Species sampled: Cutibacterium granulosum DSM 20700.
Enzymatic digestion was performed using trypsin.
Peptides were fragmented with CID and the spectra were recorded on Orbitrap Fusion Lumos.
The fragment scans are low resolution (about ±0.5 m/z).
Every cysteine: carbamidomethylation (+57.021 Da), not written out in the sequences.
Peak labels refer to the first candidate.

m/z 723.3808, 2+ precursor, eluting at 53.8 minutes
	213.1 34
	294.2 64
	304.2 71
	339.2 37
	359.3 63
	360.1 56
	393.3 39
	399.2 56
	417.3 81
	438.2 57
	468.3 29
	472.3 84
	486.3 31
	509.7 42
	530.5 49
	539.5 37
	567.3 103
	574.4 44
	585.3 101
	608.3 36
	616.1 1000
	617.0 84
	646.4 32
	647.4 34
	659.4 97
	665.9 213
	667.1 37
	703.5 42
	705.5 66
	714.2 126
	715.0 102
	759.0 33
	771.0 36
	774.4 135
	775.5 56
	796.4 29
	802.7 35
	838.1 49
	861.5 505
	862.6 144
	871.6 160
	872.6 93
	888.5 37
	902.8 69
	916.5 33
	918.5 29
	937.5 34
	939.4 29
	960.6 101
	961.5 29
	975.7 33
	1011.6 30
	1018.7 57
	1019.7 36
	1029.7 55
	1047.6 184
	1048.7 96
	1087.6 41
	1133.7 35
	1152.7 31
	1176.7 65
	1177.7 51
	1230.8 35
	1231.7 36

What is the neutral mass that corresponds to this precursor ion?
By the relation M = (m/z − 1.00728) × 2, M is 1444.747 Da.

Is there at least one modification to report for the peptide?
No.

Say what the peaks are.
304.2 -> y2, 417.3 -> y3, 530.5 -> y4, 659.4 -> y5, 774.4 -> y6, 861.5 -> y7, 960.6 -> y8, 1047.6 -> y9, 1176.7 -> y10, 399.2 -> b4, 486.3 -> b5, 585.3 -> b6, 916.5 -> b9, 468.3 -> b5-H2O, 567.3 -> b6-H2O, 1011.6 -> b10-H2O, 888.5 -> a9, 714.2 -> parent-H2O^2, 775.5 -> y6 13C, 862.6 -> y7 13C, 961.5 -> y8 13C, 1048.7 -> y9 13C, 1177.7 -> y10 13C

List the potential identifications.
IGVESVSDELIER [99%]